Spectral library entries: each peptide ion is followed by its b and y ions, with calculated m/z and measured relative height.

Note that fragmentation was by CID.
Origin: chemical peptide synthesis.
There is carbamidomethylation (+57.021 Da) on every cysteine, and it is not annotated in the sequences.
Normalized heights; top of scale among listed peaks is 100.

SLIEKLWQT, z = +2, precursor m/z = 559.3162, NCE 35
* 201.1234 -> 23 <b2>
* 248.1241 -> 13 <y2>
* 286.1761 -> 1 <b5^2+>
* 314.2074 -> 14 <b3>
* 338.1949 -> 1 <y5^2+>
* 402.7162 -> 1 <y6^2+>
* 434.2034 -> 22 <y3>
* 443.2500 -> 16 <b4>
* 459.2582 -> 63 <y7^2+>
* 499.7871 -> 100 <b8^2+>
* 547.2875 -> 6 <y4>
* 571.3450 -> 9 <b5>
* 675.3824 -> 18 <y5>
* 684.4291 -> 32 <b6>
* 804.4250 -> 42 <y6>
* 870.5084 -> 52 <b7>
* 917.5091 -> 58 <y7>
* 998.5670 -> 19 <b8>
* 1030.5931 -> 1 <y8>

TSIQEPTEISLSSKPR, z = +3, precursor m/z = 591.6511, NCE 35
* 175.1190 -> 1 <y1>
* 189.0870 -> 2 <b2>
* 244.1530 -> 1 <y4^2+>
* 272.1717 -> 1 <y2>
* 287.6690 -> 1 <y5^2+>
* 302.1711 -> 3 <b3>
* 344.2110 -> 1 <y6^2+>
* 387.7271 -> 1 <y7^2+>
* 400.2667 -> 1 <y3>
* 430.2296 -> 3 <b4>
* 444.2691 -> 2 <y8^2+>
* 487.2987 -> 1 <y4>
* 559.2722 -> 13 <b5>
* 559.3142 -> 13 <y10^2+>
* 574.3307 -> 18 <y5>
* 607.8406 -> 40 <y11^2+>
* 656.3250 -> 1 <b6>
* 672.3619 -> 58 <y12^2+>
* 687.4148 -> 1 <y6>
* 736.3912 -> 100 <y13^2+>
* 751.3909 -> 1 <b14^2+>
* 757.3727 -> 1 <b7>
* 774.4468 -> 2 <y7>
* 792.9332 -> 52 <y14^2+>
* 836.4492 -> 8 <y15^2+>
* 886.4153 -> 1 <b8>
* 887.5309 -> 1 <y8>
* 999.4993 -> 1 <b9>
* 1016.5735 -> 1 <y9>
* 1086.5314 -> 1 <b10>
* 1117.6212 -> 1 <y10>
* 1214.6740 -> 1 <y11>
* 1286.6475 -> 1 <b12>
* 1343.7166 -> 1 <y12>

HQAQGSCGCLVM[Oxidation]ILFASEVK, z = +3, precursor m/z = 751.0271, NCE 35
* 233.1139 -> 1 <b4^2+>
* 246.1812 -> 4 <y2>
* 266.1248 -> 1 <b2>
* 267.1501 -> 1 <y5^2+>
* 305.1406 -> 1 <b6^2+>
* 337.1619 -> 1 <b3>
* 375.2238 -> 12 <y3>
* 385.1559 -> 2 <b7^2+>
* 397.2263 -> 2 <y7^2+>
* 413.6667 -> 1 <b8^2+>
* 462.2558 -> 37 <y4>
* 465.2205 -> 5 <b4>
* 493.6820 -> 5 <b9^2+>
* 522.2419 -> 2 <b5>
* 527.2861 -> 6 <y9^2+>
* 533.2930 -> 32 <y5>
* 550.2240 -> 16 <b10^2+>
* 576.8203 -> 11 <y10^2+>
* 599.7582 -> 25 <b11^2+>
* 633.3623 -> 8 <y11^2+>
* 673.2759 -> 27 <b12^2+>
* 680.3614 -> 80 <y6>
* 713.3776 -> 10 <y12^2+>
* 729.8180 -> 55 <b13^2+>
* 769.3046 -> 2 <b7>
* 786.3600 -> 63 <b14^2+>
* 793.4454 -> 29 <y7>
* 821.9037 -> 2 <y14^2+>
* 826.3260 -> 1 <b8>
* 859.8942 -> 44 <b15^2+>
* 865.4197 -> 1 <y15^2+>
* 895.4128 -> 79 <b16^2+>
* 906.5295 -> 18 <y8>
* 938.9288 -> 44 <b17^2+>
* 957.9597 -> 6 <y17^2+>
* 993.4783 -> 1 <y18^2+>
* 1053.5649 -> 100 <y9>
* 1057.5076 -> 1 <y19^2+>
* 1099.4408 -> 6 <b10>
* 1152.6333 -> 10 <y10>
* 1198.5092 -> 3 <b11>
* 1265.7174 -> 2 <y11>
* 1345.5446 -> 1 <b12>

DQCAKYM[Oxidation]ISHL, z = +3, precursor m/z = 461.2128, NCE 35
* 132.1019 -> 1 <y1>
* 135.0840 -> 1 <y2^2+>
* 235.1421 -> 1 <y4^2+>
* 244.0928 -> 20 <b2>
* 269.1608 -> 1 <y2>
* 302.1314 -> 1 <b5^2+>
* 308.6598 -> 1 <y5^2+>
* 356.1928 -> 4 <y3>
* 390.1915 -> 6 <y6^2+>
* 404.1234 -> 20 <b3>
* 454.2390 -> 4 <y7^2+>
* 469.2769 -> 4 <y4>
* 475.1606 -> 2 <b4>
* 489.7575 -> 32 <y8^2+>
* 557.2388 -> 1 <b9^2+>
* 569.7728 -> 100 <y9^2+>
* 603.2555 -> 7 <b5>
* 616.3123 -> 4 <y5>
* 625.7682 -> 8 <b10^2+>
* 633.8021 -> 1 <y10^2+>
* 766.3188 -> 1 <b6>
* 779.3756 -> 2 <y6>
* 907.4706 -> 1 <y7>
* 913.3542 -> 1 <b7>
* 1113.4703 -> 1 <b9>

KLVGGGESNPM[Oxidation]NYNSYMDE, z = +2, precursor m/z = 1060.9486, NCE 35
* 341.2547 -> 3 <b3>
* 394.1279 -> 6 <y3>
* 398.2762 -> 1 <b4>
* 455.2976 -> 2 <b5>
* 470.2484 -> 1 <b10^2+>
* 512.3191 -> 1 <b6>
* 557.1912 -> 9 <y4>
* 641.3617 -> 11 <b7>
* 644.2232 -> 7 <y5>
* 682.3192 -> 2 <b13^2+>
* 728.3937 -> 13 <b8>
* 739.3406 -> 5 <b14^2+>
* 758.2662 -> 11 <y6>
* 782.8566 -> 5 <b15^2+>
* 842.4366 -> 100 <b9>
* 864.3883 -> 21 <b16^2+>
* 921.3295 -> 40 <y7>
* 929.9086 -> 45 <b17^2+>
* 939.4894 -> 5 <b10>
* 987.4221 -> 64 <b18^2+>
* 1035.3724 -> 16 <y8>
* 1086.5248 -> 16 <b11>
* 1182.4078 -> 7 <y9>
* 1200.5677 -> 21 <b12>
* 1279.4606 -> 89 <y10>
* 1363.6311 -> 40 <b13>
* 1393.5035 -> 9 <y11>
* 1477.6740 -> 24 <b14>
* 1480.5355 -> 7 <y12>
* 1564.7061 -> 18 <b15>
* 1609.5781 -> 1 <y13>
* 1666.5996 -> 1 <y14>
* 1723.6211 -> 2 <y15>
* 1727.7694 -> 11 <b16>
* 1780.6425 -> 13 <y16>
* 1858.8098 -> 1 <b17>
* 1879.7109 -> 3 <y17>
* 1992.7950 -> 1 <y18>

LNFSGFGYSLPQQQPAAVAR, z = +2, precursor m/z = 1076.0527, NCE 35
* 519.2562 -> 2 <b5>
* 584.3515 -> 32 <y6>
* 666.3246 -> 8 <b6>
* 712.4100 -> 18 <y7>
* 840.4686 -> 13 <y8>
* 886.4094 -> 11 <b8>
* 888.9550 -> 10 <y17^2+>
* 962.4892 -> 18 <y18^2+>
* 968.5272 -> 4 <y9>
* 973.4414 -> 7 <b9>
* 1019.5107 -> 5 <y19^2+>
* 1065.5800 -> 100 <y10>
* 1086.5255 -> 5 <b10>
* 1178.6641 -> 14 <y11>
* 1265.6960 -> 29 <y12>
* 1428.7594 -> 7 <y13>
* 1485.7809 -> 12 <y14>
* 1567.7540 -> 24 <b14>
* 1632.8492 -> 11 <y15>
* 1905.9493 -> 5 <b18>